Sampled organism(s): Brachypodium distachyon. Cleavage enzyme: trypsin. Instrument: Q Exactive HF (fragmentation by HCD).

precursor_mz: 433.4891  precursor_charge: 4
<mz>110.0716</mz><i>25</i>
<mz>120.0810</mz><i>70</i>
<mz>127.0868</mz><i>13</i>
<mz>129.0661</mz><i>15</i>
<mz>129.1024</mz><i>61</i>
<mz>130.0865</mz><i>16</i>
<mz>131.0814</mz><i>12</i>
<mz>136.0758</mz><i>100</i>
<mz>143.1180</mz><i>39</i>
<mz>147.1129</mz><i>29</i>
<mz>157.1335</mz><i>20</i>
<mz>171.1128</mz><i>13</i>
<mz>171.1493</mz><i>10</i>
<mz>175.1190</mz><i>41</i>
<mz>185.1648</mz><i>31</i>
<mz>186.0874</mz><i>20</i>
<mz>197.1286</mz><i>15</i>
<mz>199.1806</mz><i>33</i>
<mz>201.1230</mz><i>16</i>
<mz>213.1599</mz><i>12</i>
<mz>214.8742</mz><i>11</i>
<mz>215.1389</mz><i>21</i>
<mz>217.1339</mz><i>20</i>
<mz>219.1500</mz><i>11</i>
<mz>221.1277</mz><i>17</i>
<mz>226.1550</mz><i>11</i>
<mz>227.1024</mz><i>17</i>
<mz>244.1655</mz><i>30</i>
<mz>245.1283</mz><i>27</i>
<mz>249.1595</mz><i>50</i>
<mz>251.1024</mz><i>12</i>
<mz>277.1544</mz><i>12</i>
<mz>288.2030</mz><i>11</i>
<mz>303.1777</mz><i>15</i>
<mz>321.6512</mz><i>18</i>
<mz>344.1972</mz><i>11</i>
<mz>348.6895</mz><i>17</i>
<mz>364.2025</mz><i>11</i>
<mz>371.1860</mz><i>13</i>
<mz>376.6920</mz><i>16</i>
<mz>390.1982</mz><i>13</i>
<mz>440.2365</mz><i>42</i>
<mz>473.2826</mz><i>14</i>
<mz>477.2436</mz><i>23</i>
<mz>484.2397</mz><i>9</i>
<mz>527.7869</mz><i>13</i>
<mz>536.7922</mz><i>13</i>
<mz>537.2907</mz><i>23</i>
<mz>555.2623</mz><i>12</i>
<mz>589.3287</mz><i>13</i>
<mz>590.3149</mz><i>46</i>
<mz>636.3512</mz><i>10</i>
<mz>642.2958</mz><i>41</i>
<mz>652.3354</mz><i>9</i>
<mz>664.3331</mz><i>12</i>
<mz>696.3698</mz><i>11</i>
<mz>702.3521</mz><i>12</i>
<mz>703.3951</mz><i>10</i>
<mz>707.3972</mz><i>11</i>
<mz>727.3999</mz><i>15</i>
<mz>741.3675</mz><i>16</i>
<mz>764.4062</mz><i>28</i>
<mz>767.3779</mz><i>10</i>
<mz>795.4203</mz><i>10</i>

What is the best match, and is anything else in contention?
#1 LAVHSGAAGIIVSN(deam)HGAR - 99%

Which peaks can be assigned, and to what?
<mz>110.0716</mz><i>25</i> immonium H
<mz>120.0810</mz><i>70</i> ?
<mz>127.0868</mz><i>13</i> ?
<mz>129.0661</mz><i>15</i> ?
<mz>129.1024</mz><i>61</i> ?
<mz>130.0865</mz><i>16</i> ?
<mz>131.0814</mz><i>12</i> ?
<mz>136.0758</mz><i>100</i> ?
<mz>143.1180</mz><i>39</i> ?
<mz>147.1129</mz><i>29</i> ?
<mz>157.1335</mz><i>20</i> a2
<mz>171.1128</mz><i>13</i> ?
<mz>171.1493</mz><i>10</i> ?
<mz>175.1190</mz><i>41</i> y1
<mz>185.1648</mz><i>31</i> ?
<mz>186.0874</mz><i>20</i> ?
<mz>197.1286</mz><i>15</i> ?
<mz>199.1806</mz><i>33</i> ?
<mz>201.1230</mz><i>16</i> ?
<mz>213.1599</mz><i>12</i> ?
<mz>214.8742</mz><i>11</i> ?
<mz>215.1389</mz><i>21</i> ?
<mz>217.1339</mz><i>20</i> ?
<mz>219.1500</mz><i>11</i> ?
<mz>221.1277</mz><i>17</i> ?
<mz>226.1550</mz><i>11</i> ?
<mz>227.1024</mz><i>17</i> ?
<mz>244.1655</mz><i>30</i> ?
<mz>245.1283</mz><i>27</i> ?
<mz>249.1595</mz><i>50</i> ?
<mz>251.1024</mz><i>12</i> ?
<mz>277.1544</mz><i>12</i> ?
<mz>288.2030</mz><i>11</i> ?
<mz>303.1777</mz><i>15</i> y3
<mz>321.6512</mz><i>18</i> y6²⁺
<mz>344.1972</mz><i>11</i> ?
<mz>348.6895</mz><i>17</i> ?
<mz>364.2025</mz><i>11</i> ?
<mz>371.1860</mz><i>13</i> y7²⁺
<mz>376.6920</mz><i>16</i> ?
<mz>390.1982</mz><i>13</i> ?
<mz>440.2365</mz><i>42</i> y4
<mz>473.2826</mz><i>14</i> ?
<mz>477.2436</mz><i>23</i> ?
<mz>484.2397</mz><i>9</i> ?
<mz>527.7869</mz><i>13</i> ?
<mz>536.7922</mz><i>13</i> ?
<mz>537.2907</mz><i>23</i> ?
<mz>555.2623</mz><i>12</i> y5
<mz>589.3287</mz><i>13</i> ?
<mz>590.3149</mz><i>46</i> ?
<mz>636.3512</mz><i>10</i> b7
<mz>642.2958</mz><i>41</i> y6
<mz>652.3354</mz><i>9</i> ?
<mz>664.3331</mz><i>12</i> ?
<mz>696.3698</mz><i>11</i> ?
<mz>702.3521</mz><i>12</i> ?
<mz>703.3951</mz><i>10</i> ?
<mz>707.3972</mz><i>11</i> ?
<mz>727.3999</mz><i>15</i> ?
<mz>741.3675</mz><i>16</i> y7
<mz>764.4062</mz><i>28</i> b9
<mz>767.3779</mz><i>10</i> ?
<mz>795.4203</mz><i>10</i> ?

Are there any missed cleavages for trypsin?
No, none.

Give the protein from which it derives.
(S)-2-hydroxy-acid oxidase (LOC100842068, I1GMI4), residues 241 to 258.

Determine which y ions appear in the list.
y1, y3, y4, y5, y6 and y7.